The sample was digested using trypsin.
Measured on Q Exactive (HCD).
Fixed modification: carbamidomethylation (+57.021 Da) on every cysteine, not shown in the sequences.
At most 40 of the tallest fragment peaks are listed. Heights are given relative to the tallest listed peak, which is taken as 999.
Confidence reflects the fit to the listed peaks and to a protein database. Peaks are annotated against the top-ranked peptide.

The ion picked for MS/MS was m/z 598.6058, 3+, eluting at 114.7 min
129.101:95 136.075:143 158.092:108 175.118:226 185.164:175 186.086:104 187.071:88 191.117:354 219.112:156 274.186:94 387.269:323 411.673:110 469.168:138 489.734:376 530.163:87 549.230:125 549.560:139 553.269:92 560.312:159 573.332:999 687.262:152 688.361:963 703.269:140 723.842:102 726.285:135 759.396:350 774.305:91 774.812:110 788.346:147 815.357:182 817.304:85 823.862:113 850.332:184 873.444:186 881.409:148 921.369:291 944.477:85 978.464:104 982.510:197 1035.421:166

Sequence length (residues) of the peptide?
Length: 16 residues.

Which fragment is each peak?
175.118 (y1); 274.186 (y2); 387.269 (y3); 573.332 (y5); 688.361 (y6); 759.396 (y7); 873.444 (y8); 944.477 (y9); 788.346 (y14++); 823.862 (y15++); 219.112 (b2); 850.332 (b7); 921.369 (b8); 158.092 (y1-NH3); 815.357 (y15-NH3++); 191.117 (a2); 186.086 (internal AN); 187.071 (internal AD); 469.168 (internal DSHE); 136.075 (Y immonium)

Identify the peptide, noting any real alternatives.
* FADSHEYANADGELVR, probability 99%

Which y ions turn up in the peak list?
y1, y2, y3, y5, y6, y7, y8, y9, y14 and y15.

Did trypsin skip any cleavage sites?
Missed cleavages: none.

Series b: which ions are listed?
b2, b7 and b8.

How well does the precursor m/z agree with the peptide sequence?
We calculate m/z 598.6078, so the error is -3.4 ppm.